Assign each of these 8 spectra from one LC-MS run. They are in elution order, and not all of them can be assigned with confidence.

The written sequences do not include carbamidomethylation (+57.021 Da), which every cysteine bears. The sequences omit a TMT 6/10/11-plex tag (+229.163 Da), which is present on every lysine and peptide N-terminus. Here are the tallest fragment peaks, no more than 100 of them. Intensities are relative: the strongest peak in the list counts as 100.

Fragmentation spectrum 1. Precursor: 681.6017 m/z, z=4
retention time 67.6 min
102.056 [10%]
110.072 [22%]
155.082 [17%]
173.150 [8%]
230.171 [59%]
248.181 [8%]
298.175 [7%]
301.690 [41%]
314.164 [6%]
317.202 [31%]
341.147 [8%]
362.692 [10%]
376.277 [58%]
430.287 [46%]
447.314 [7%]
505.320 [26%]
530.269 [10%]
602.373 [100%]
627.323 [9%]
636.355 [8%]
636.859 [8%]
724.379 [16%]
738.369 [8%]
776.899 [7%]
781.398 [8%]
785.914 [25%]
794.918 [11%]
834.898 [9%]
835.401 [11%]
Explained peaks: y1 +K = 376.277; y2 +E = 505.320; y3 +P = 602.373; y3^2 = 301.690; b1 +S = 317.202; b2 +L = 430.287; b13^2 = 834.898; b10-H3PO4^2 = 636.355; b13-H3PO4^2 = 785.914; int. PG = 155.082; int. PGGE = 341.147; Imm-E = 102.056; Imm-H = 110.072; intact tag = 230.171; b10-H3PO4^2+i = 636.859; b13^2+i = 835.401
Proposed sequence: SLPPSTHPRS[Phospho]PSDPGGELPEK 40%; or SLPPS[Phospho]THPRSPSDPGGELPEK 25%; or SLPPST[Phospho]HPRSPSDPGGELPEK 20%

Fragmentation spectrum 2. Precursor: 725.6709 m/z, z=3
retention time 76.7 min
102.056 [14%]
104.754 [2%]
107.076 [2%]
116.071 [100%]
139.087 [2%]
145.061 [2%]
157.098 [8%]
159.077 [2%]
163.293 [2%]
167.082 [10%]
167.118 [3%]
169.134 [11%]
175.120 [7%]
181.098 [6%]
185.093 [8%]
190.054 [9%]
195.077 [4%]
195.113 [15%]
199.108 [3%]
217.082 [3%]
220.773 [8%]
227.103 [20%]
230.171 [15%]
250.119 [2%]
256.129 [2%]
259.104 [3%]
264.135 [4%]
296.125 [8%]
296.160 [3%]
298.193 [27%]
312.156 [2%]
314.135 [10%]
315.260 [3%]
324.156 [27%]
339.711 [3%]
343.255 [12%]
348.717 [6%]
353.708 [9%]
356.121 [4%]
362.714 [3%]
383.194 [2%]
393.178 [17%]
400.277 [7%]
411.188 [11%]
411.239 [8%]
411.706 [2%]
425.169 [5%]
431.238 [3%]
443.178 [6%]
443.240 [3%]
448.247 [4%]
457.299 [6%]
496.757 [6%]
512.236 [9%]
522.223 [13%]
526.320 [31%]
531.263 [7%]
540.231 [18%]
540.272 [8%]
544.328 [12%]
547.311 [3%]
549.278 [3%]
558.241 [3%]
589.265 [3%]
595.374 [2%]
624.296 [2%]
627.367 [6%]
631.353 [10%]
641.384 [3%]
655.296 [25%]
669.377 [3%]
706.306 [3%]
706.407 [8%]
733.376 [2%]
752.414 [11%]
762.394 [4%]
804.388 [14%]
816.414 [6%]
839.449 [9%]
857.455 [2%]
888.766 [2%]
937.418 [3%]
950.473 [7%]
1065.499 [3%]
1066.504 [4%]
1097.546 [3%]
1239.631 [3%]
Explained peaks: y1 +P = 116.071; y5 = 558.241; y6 +P = 655.296; b1 +L = 343.255; b2 +G = 400.277; b3 +G = 457.299; b4 +S = 544.328; b5 +P = 641.384; y2-H2O = 227.103; y3-H2O = 314.135; y4-H2O = 443.178; y5-H2O = 540.231; b4-H2O = 526.320; b7-NH3 = 839.449; b10-NH3 = 1097.546; b12-NH3 = 1239.631; a1 = 315.260; int. GNS = 259.104; int. PPE = 324.156; int. PPES = 411.188; Imm-E = 102.056; intact tag = 230.171
Proposed sequence: LGGSPTNGNSAAPS[Phospho]PPESEP 70%; or LGGS[Phospho]PTNGNSAAPSPPESEP 10%; or LGGSPT[Phospho]NGNSAAPSPPESEP 5%

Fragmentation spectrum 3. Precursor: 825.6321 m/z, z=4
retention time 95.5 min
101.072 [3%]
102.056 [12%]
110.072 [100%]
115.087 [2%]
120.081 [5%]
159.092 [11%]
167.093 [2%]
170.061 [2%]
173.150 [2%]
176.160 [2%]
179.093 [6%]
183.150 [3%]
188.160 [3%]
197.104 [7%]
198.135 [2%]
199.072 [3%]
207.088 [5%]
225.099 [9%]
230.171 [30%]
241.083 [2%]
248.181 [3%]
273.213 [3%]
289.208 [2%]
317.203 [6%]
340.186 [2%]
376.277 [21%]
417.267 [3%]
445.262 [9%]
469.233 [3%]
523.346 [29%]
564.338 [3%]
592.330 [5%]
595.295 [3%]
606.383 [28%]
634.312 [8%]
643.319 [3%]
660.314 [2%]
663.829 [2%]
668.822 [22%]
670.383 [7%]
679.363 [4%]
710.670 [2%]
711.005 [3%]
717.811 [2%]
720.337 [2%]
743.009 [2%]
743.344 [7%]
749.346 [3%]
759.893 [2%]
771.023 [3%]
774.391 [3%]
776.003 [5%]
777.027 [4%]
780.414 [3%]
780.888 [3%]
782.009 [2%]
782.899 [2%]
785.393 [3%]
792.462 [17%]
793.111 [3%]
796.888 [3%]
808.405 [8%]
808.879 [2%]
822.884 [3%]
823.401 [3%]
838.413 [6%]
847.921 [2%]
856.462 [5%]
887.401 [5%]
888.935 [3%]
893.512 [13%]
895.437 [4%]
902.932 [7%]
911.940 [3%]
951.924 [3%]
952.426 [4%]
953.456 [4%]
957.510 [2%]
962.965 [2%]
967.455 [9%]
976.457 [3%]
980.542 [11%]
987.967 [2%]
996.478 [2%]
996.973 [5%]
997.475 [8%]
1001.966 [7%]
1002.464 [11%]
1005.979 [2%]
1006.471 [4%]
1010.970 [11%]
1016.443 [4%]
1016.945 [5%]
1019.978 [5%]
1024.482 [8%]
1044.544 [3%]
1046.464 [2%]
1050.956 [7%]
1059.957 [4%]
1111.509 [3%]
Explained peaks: y1 +K = 376.277; y2 +F = 523.346; y3 +M[Oxidation] = 670.383; y4 +W = 856.462; y5 +T = 957.510; y6 +S = 1044.544; y14^2 = 1016.945; y21^3 = 952.426; b1 +S = 317.203; b2 +Q = 445.262; b3 +F = 592.330; b4 +S = 679.363; b5 +E = 808.405; b6 +S = 895.437; b7 +E = 1024.482; b8 +S = 1111.509; b9^2 +R = 634.312; b10^2 +S[Phospho] = 717.811; b12^2 +PL = 822.884; b13^2 +E = 887.401; b14^2 +E = 951.924; b15^2 +E = 1016.443; b16^2 +S = 1059.957; y3-CH4SO = 606.383; y4-CH4SO = 792.462; y5-CH4SO = 893.512; y6-CH4SO = 980.542; b7-H2O = 1006.471; b10-H3PO4^2 = 668.822; b13-H3PO4^2 = 838.413; b14-H3PO4^2 = 902.932; b15-H3PO4^2 = 967.455; b16-H3PO4^2 = 1010.970; b16-H2O^2 = 1050.956; a1 = 289.208; a2 = 417.267; a3 = 564.338; a5 = 780.414; int. SH-CO = 197.104; int. SH-H2O = 207.088; int. SH = 225.099; int. PLE = 340.186; int. PLEE = 469.233; Imm-Q = 101.072; Imm-E = 102.056; Imm-H = 110.072; Imm-F = 120.081; Imm-W = 159.092; intact tag = 230.171
Proposed sequence: SQFSESESRS[Phospho]PLEEESHSTWM[Oxidation]FK 99%
Modifications: phosphorylation on S10 and oxidation on M21; Molecular formula: C134[13C]8H214N33[15N]2O51PS; Theoretical neutral mass: 3298.4895 Da; Error: +3.0 ppm; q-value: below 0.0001; Order taken from the database: P11-L12

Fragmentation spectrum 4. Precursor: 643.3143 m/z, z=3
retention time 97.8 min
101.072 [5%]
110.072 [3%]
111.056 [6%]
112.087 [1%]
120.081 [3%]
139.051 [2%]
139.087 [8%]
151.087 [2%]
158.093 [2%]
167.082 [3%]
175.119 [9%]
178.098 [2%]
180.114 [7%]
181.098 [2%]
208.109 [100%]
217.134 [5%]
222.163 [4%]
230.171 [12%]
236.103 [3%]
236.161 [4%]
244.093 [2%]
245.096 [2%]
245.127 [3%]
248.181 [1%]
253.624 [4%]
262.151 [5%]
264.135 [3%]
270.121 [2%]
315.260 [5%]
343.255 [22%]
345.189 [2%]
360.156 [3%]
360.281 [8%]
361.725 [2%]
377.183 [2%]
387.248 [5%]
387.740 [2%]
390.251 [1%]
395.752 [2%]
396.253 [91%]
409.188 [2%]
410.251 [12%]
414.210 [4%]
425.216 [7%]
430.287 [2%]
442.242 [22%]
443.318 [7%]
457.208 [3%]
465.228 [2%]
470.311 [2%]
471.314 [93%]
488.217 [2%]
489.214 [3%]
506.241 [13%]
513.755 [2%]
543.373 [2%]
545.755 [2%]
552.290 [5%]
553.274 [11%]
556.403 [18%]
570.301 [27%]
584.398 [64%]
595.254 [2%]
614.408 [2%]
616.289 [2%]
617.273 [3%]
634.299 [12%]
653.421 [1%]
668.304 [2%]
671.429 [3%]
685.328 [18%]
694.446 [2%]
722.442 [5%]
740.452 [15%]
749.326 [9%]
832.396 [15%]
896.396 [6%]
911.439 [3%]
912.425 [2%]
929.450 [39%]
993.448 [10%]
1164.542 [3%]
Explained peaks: y1 +R = 175.119; y2 +S = 262.151; y3 +M[Oxidation] = 409.188; y4 +P = 506.241; y4^2 = 253.624; y5 +Q = 634.299; y6 +D = 749.326; y7 +F = 896.396; y8 +P = 993.448; y9^2 +P = 545.755; b1 +L = 343.255; b2 +Q = 471.314; b3 +I = 584.398; b4 +S = 671.429; y1-NH3 = 158.093; y2-NH3 = 245.127; y3-CH4SO = 345.189; y4-CH4SO = 442.242; y4-NH3 = 489.214; y5-CH4SO = 570.301; y5-H2O = 616.289; y5-NH3 = 617.273; y6-CH4SO = 685.328; y7-CH4SO = 832.396; y8-CH4SO = 929.450; y9-CH4SO^2 = 513.755; b4-H2O = 653.421; b5-H3PO4 = 740.452; a1 = 315.260; a2 = 443.318; a3 = 556.403; int. PFD = 360.156; int. PPFD = 457.208; int. PFDQ = 488.217; Imm-Q = 101.072; Imm-R-NH3 = 112.087; Imm-F = 120.081; intact tag = 230.171
Proposed sequence: LQISS[Phospho]PPFDQPM[Oxidation]SR 98%
Modifications: phosphorylation on S5 and oxidation on M12; Molecular formula: C78[13C]4H132N20[15N]O28PS; Theoretical neutral mass: 1926.9114 Da; Error: +5.0 ppm; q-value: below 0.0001; Order taken from the database: none

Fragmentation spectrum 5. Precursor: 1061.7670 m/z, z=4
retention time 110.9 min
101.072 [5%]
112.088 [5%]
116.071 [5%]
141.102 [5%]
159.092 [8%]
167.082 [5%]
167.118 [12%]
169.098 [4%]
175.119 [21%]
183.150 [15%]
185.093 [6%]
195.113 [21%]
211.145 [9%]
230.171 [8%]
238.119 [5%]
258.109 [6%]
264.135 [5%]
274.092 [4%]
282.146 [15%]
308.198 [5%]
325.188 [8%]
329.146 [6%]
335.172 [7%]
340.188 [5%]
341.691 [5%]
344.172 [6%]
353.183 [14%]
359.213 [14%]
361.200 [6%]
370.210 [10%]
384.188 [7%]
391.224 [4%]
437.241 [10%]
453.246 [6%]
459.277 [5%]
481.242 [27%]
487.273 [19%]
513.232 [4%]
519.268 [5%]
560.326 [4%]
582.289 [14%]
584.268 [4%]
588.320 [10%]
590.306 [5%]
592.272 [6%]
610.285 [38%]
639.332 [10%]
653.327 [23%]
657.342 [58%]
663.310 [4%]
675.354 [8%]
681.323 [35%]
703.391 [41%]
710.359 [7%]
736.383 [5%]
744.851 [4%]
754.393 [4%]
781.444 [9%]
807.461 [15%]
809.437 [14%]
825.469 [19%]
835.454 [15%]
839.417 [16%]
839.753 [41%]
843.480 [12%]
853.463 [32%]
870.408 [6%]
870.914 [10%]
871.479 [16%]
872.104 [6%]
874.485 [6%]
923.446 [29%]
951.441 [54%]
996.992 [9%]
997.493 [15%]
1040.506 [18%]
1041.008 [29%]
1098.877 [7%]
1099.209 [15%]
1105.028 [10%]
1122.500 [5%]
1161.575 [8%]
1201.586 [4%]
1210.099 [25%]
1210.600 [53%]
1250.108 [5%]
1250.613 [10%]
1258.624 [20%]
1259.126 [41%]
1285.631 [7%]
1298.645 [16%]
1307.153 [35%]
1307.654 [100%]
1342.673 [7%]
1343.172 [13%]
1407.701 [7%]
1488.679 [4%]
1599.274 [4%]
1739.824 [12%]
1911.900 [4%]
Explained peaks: y1 +R = 175.119; y2 +W = 361.200; y4 +GT = 519.268; y5 +A = 590.306; y6 +L = 703.391; y10 = 1122.500; y14^2 = 744.851; y17 +PPG = 1739.824; y17^2 = 870.408; y19^2 +PR = 996.992; y20^2 +S = 1040.506; y21^2 +E = 1105.028; y22^2 +L = 1161.575; y23^2 +P = 1210.099; y24^2 +P = 1258.624; y24^3 = 839.417; y25^2 +P = 1307.153; y26^2 +A = 1342.673; b1 +E = 359.213; b2 +Q = 487.273; b3 +T = 588.320; b6 +S[Phospho]PV = 951.441; y2-NH3 = 344.172; y23-NH3^2 = 1201.586; y24-NH3^2 = 1250.108; y25-NH3^2 = 1298.645; b4-H3PO4 = 657.342; b5-H3PO4 = 754.393; b6-H3PO4 = 853.463; a2 = 459.277; a3 = 560.326; a6 = 923.446; int. PPS-H2O = 264.135; int. PPS = 282.146; int. PPL = 308.198; int. AQE = 329.146; int. PLE = 340.188; int. PPSA = 353.183; int. PSAQ = 384.188; int. PPLE = 437.241; int. PPSAQ = 481.242; int. PSAQE = 513.232; int. PSAQEA = 584.268; int. PPSAQE = 610.285; Imm-Q = 101.072; Imm-R-NH3 = 112.088; Imm-W = 159.092; intact tag = 230.171; y24^3+i = 839.753; y17^2+i = 870.914; y19^2+i = 997.493; y20^2+i = 1041.008; y23^2+i = 1210.600; y24-NH3^2+i = 1250.613; y24^2+i = 1259.126; y25^2+i = 1307.654; y26^2+i = 1343.172
Proposed sequence: EQTS[Phospho]PVPPSAQEAPPPLESPRPPGPPATSGCDLAGTWR 85%; or EQTSPVPPS[Phospho]AQEAPPPLESPRPPGPPATSGCDLAGTWR 10%
Modifications: phosphorylation on S4; Molecular formula: C179[13C]4H285N49[15N]O62PS; Theoretical neutral mass: 4243.0248 Da; Error: +3.3 ppm; Order taken from the database: S4-V6, P7-E12, P20-R21, P22-G24, P25-T28, S29-D32, G35-T36

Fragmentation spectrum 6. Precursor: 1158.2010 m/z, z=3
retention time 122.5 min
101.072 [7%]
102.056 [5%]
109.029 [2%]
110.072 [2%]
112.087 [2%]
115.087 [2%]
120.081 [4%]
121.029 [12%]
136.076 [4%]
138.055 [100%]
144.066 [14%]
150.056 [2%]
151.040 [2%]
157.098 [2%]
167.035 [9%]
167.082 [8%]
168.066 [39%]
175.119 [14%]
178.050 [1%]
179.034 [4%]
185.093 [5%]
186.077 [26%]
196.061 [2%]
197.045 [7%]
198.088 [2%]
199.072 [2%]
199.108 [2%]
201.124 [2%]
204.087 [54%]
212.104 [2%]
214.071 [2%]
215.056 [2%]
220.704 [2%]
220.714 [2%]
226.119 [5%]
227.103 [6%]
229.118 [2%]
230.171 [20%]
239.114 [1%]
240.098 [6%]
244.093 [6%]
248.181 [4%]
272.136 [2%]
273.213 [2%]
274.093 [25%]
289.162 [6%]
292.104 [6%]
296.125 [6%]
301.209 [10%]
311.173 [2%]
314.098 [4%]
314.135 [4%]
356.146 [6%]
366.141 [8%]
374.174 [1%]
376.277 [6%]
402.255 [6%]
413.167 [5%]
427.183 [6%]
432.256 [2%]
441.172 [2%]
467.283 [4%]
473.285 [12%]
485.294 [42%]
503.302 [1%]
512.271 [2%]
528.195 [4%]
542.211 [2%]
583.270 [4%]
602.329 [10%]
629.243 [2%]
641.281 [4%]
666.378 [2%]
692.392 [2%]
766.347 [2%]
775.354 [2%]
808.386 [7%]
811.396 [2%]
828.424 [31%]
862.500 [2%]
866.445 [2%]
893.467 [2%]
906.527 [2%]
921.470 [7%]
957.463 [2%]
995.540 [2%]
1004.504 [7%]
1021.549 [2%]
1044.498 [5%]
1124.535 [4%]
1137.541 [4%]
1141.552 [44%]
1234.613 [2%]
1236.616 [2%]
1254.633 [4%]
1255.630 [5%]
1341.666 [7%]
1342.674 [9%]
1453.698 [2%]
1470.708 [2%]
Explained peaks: y1 +R = 175.119; y2 +N = 289.162; y4 +AL = 473.285; y5 +E = 602.329; y7 +PE = 828.424; y8 +E = 957.463; y9 +S = 1044.498; y10 +P = 1141.552; y11 +L = 1254.633; y12 +S = 1341.666; b1 +A = 301.209; b2 +T = 402.255; b3 +T[Phospho] = 583.270; b5 +PQ = 808.386; b6 +L = 921.470; b8 +TD = 1137.541; b9 +V = 1236.616; y2-NH3 = 272.136; y7-NH3 = 811.396; y10-NH3 = 1124.535; b3-H3PO4 = 485.294; b7-H2O = 1004.504; a1 = 273.213; a6 = 893.467; int. PSE-H2O = 296.125; int. PSE = 314.135; int. EPE = 356.146; int. PEEA = 427.183; Imm-Q = 101.072; Imm-E = 102.056; Imm-R-NH3 = 112.087; intact tag = 230.171; y11+i = 1255.630; y12+i = 1342.674
Proposed sequence: ATT[Phospho]PQLTDVS[Phospho]EDLDQQSLPSEPEEALNR 70%; or AT[Phospho]TPQLTDVS[Phospho]EDLDQQSLPSEPEEALNR 25%

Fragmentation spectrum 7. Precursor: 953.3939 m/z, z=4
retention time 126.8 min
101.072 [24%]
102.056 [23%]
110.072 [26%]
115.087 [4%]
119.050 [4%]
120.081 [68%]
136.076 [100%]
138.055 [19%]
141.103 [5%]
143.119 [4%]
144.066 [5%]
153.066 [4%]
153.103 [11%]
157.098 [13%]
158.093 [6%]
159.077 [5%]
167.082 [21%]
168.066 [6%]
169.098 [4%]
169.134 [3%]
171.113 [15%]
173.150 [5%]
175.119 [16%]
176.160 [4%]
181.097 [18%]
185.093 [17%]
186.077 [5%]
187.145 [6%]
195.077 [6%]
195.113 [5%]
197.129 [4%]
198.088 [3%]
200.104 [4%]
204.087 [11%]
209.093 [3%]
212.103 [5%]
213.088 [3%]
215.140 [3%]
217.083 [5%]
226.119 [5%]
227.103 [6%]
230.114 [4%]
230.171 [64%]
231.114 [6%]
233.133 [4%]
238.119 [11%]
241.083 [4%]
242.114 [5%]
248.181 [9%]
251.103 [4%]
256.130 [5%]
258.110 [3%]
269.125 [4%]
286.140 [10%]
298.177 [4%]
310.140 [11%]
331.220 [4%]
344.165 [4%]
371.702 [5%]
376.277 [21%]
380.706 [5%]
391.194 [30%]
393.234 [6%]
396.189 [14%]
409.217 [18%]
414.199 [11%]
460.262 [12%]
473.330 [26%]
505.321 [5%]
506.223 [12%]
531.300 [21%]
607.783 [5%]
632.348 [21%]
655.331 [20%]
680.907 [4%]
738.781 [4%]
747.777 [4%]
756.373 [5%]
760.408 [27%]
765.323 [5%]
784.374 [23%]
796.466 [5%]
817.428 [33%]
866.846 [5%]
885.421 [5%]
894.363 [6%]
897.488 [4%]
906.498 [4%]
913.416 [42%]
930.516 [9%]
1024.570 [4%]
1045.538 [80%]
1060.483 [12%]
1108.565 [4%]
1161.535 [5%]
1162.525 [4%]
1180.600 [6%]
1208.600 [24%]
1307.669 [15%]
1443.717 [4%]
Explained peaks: y1 +R = 175.119; y3 +SE = 391.194; y4 +D = 506.223; y6 +CV = 765.323; y7 +E = 894.363; b1 +Y = 393.234; b3 +FD = 655.331; b4 +E = 784.374; b5 +E = 913.416; b6 +F = 1060.483; b7 +T = 1161.535; y1-NH3 = 158.093; a5 = 885.421; int. PPD = 310.140; Imm-Q = 101.072; Imm-E = 102.056; Imm-F = 120.081; Imm-Y = 136.076; intact tag = 230.171
Proposed sequence: YFDEEFTAQM[Oxidation]ITIT[Phospho]PPDQDDSM[Oxidation]ECVDSER 50%; or YFDEEFTAQM[Oxidation]ITITPPDQDDS[Phospho]M[Oxidation]ECVDSER 15%; or YFDEEFTAQM[Oxidation]IT[Phospho]ITPPDQDDSM[Oxidation]ECVDSER 10%; or YFDEEFT[Phospho]AQM[Oxidation]ITITPPDQDDSM[Oxidation]ECVDSER 10%

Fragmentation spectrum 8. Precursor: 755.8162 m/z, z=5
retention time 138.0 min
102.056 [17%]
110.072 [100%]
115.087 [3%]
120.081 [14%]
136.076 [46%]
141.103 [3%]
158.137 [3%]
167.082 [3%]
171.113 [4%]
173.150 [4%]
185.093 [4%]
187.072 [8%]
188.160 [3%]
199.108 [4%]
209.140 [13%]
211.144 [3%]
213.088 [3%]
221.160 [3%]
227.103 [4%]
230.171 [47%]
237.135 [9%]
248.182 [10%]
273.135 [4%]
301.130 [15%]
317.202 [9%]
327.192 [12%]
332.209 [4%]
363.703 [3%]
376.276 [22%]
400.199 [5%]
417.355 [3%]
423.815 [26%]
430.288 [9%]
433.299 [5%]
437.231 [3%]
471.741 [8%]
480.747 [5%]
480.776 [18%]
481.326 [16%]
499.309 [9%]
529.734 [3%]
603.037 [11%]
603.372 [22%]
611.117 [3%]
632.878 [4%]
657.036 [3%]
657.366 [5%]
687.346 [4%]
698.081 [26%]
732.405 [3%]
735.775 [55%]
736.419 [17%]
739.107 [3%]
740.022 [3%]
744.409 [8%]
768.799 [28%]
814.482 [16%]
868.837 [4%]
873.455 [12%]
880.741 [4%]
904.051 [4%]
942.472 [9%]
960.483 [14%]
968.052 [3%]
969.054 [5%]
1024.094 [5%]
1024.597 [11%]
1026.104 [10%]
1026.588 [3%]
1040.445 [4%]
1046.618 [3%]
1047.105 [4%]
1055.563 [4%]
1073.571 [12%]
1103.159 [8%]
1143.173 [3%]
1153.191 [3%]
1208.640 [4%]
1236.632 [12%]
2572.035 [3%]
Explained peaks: y1 +K = 376.276; y3^2 +IK = 423.815; y4^2 +D = 481.326; y7^2 +TSD = 632.878; y10^2 +KNA = 904.051; y10^3 = 603.037; y13^2 +GLD = 1046.618; y13^3 = 698.081; y14^2 +L = 1103.159; y14^3 = 735.775; y15^3 +V = 768.799; y16^3 +H = 814.482; y17^3 +Y = 868.837; b1 +S = 317.202; b2 +L = 430.288; b3-H3PO4 = 499.309; b6-H3PO4 = 744.409; b7-H3PO4 = 873.455; b8-H3PO4 = 960.483; b8-H2O = 1040.445; b9-H3PO4 = 1073.571; b10-H3PO4 = 1236.632; b11-H3PO4^2 = 687.346; int. LG = 171.113; int. GE = 187.072; int. HV-CO = 209.140; int. HV = 237.135; int. YH-CO = 273.135; int. YH = 301.130; int. YHV = 400.199; Imm-E = 102.056; Imm-H = 110.072; Imm-Y = 136.076; intact tag = 230.171; y10^3+i = 603.372
Proposed sequence: SLS[Phospho]TSGESLYHVLGLDKNATSDDIKK 70%; or SLST[Phospho]SGESLYHVLGLDKNATSDDIKK 15%; or SLSTS[Phospho]GESLYHVLGLDKNATSDDIKK 15%

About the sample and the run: The biological source of the sample is Mus musculus. Recorded for this sample: method: TMT labelled, phosphopeptide enrichment, LC-MS/MS. Digestion of the proteins employed trypsin. Precursors were fragmented using HCD.